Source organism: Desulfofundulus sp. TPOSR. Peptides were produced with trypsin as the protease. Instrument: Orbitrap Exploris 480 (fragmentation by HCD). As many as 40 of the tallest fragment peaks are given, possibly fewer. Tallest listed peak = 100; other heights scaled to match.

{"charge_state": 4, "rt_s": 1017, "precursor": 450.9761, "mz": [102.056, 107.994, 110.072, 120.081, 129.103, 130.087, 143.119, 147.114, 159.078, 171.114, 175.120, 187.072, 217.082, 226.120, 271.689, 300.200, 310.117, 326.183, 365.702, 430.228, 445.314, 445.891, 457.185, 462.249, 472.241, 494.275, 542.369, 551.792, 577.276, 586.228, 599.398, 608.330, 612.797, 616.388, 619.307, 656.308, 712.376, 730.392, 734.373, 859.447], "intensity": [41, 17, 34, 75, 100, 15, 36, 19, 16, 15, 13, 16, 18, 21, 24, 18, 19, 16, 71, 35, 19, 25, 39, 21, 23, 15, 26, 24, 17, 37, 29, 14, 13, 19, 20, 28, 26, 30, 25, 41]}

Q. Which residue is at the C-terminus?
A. R, arginine.

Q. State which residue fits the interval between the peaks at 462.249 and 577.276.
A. The step is 115.027; aspartate (D) has residue mass 115.027 and matches it.

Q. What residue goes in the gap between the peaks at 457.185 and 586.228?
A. The gap equals 129.043 and corresponds to glutamate (E), which has a residue mass of 129.043.

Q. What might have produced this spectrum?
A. HGDFEIDKPGKDTWR, firm, 99%

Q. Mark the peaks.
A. {"F immonium": 120.081, "y7": 859.447, "E immonium": 102.056, "b4": 457.185, "b5": 586.228, "y7^2+": 430.228, "H immonium": 110.072, "y9^2+": 551.792, "y3": 462.249, "b3": 310.117, "y4": 577.276, "y8^2+": 494.275, "y10^2+": 608.330, "y1": 175.120}